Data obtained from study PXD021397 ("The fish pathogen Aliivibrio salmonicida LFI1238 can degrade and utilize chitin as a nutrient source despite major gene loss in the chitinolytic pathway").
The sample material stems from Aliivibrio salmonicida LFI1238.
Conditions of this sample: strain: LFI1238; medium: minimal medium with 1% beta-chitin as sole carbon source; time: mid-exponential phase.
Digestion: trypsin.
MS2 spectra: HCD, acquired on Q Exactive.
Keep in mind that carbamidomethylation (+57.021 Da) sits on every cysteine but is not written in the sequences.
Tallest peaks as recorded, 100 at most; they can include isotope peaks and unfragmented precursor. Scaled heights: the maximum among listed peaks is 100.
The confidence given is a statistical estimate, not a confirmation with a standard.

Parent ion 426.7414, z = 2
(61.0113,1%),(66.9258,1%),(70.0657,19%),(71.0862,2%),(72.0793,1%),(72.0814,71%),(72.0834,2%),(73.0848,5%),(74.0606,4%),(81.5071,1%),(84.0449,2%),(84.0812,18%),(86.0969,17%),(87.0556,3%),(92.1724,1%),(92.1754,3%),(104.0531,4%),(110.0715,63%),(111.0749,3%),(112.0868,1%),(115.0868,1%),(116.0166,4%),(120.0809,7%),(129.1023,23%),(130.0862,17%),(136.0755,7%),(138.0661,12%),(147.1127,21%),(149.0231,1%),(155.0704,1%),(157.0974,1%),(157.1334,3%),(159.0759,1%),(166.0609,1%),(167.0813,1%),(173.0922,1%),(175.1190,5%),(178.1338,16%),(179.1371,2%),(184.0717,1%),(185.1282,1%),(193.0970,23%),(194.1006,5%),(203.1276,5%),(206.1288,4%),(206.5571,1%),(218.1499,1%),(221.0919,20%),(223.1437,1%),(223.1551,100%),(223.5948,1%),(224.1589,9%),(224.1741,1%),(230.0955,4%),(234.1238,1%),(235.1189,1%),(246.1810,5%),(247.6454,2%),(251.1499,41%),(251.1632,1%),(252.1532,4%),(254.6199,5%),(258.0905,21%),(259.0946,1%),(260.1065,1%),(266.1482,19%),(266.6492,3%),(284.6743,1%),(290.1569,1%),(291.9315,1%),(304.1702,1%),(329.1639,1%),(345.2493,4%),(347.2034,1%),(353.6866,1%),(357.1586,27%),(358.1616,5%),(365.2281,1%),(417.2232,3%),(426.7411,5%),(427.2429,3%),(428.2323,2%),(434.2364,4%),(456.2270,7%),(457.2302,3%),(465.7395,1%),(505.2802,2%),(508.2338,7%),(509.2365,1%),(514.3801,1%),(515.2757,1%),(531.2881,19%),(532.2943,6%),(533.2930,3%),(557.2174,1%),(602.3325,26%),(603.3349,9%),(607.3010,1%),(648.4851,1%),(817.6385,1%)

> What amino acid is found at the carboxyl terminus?
Lysine (K).

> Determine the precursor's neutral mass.
Mass (neutral) 851.468 Da, computed as (m/z − 1.00728) × 2.

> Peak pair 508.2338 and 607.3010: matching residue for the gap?
Observed 99.0672, residue mass 99.0684, matched to valine (V).

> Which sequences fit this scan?
#1 HIPCVVK, probability 0.99

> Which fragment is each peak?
{"70.0657": "P immonium", "72.0814": "V immonium", "73.0848": "V immonium 13C", "84.0812": "K-NH3 immonium", "86.0969": "L/I immonium", "110.0715": "H immonium", "111.0749": "H immonium 13C", "129.1023": "y1-H2O", "130.0862": "y1-NH3", "147.1127": "y1", "223.1551": "a2", "224.1589": "a2 13C", "230.0955": "internal PC-CO", "246.1810": "y2", "251.1499": "b2", "252.1532": "b2 13C", "254.6199": "b4(2+)", "258.0905": "internal PC", "259.0946": "internal PC 13C", "260.1065": "internal CV", "345.2493": "y3", "353.6866": "b6(2+)", "357.1586": "internal PCV", "358.1616": "internal PCV 13C", "426.7411": "prec(2+)", "427.2429": "prec(2+) 13C", "456.2270": "internal PCVV", "457.2302": "internal PCVV 13C", "505.2802": "y4", "508.2338": "b4", "509.2365": "b4 13C", "602.3325": "y5", "603.3349": "y5 13C", "607.3010": "b5"}

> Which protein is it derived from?
Probable chromosome-partitioning protein ParB (VSAL_I3067, B6EHU5), residues 109 to 115.

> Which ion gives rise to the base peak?
The peak at m/z 223.1551 belongs to a2, i.e. the first 2 residues (HI), charge 1+, minus CO.

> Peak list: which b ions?
b2, b4, b5 and b6.

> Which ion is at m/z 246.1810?
Ion y2 is the peak at m/z 246.1810: the last 2 residues (VK), charge 1+.